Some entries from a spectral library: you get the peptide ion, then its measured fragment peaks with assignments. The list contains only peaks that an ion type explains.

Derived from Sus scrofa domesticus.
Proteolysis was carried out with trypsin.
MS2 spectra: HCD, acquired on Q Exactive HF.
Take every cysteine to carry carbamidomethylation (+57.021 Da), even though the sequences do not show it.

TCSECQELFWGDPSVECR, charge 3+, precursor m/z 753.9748
747.345 [100.0] = y(6)
159.092 [49.0] = imm(W)
919.389 [28.5] = y(8)
175.119 [22.8] = y(1)
1105.469 [17.0] = y(9)
650.289 [13.8] = y(5)
374.176 [12.1] = y(6)^2
895.293 [11.5] = b(7)
335.151 [10.9] = y(2)
1252.551 [7.7] = y(10)
862.383 [6.1] = y(7)
563.263 [6.0] = y(4)
877.281 [5.6] = b(7)-18
How sure: very strong, 99%